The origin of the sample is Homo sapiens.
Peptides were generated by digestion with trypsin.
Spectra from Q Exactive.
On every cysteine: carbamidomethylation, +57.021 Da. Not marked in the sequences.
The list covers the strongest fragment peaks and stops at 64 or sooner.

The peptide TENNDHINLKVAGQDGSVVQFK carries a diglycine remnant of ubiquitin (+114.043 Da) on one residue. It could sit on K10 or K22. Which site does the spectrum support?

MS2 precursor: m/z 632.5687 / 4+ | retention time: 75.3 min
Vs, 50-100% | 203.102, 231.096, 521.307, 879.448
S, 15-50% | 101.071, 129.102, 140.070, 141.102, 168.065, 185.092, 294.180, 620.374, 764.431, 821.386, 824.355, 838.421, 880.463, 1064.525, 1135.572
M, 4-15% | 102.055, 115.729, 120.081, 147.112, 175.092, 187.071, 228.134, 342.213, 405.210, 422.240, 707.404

y2 at 294.180, y4 at 521.307 and y8 at 879.448: consistent with K10, not with K22. The site is K10, and the peptide is written TENNDHINLK(+114.04)VAGQDGSVVQFK.

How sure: 99%
Fragment ions: 101.071 [immonium Q] | 102.055 [immonium E] | 120.081 [immonium F] | 129.102 [y1-H2O] | 147.112 [y1] | 203.102 [a2] | 228.134 [int IN] | 231.096 [b2] | 294.180 [y2] | 342.213 [int K(+114.04)V] | 405.210 [y3-NH3] | 422.240 [y3] | 521.307 [y4] | 620.374 [y5] | 707.404 [y6] | 764.431 [y7] | 824.355 [b7] | 879.448 [y8] | 1064.525 [y10] | 1135.572 [y11]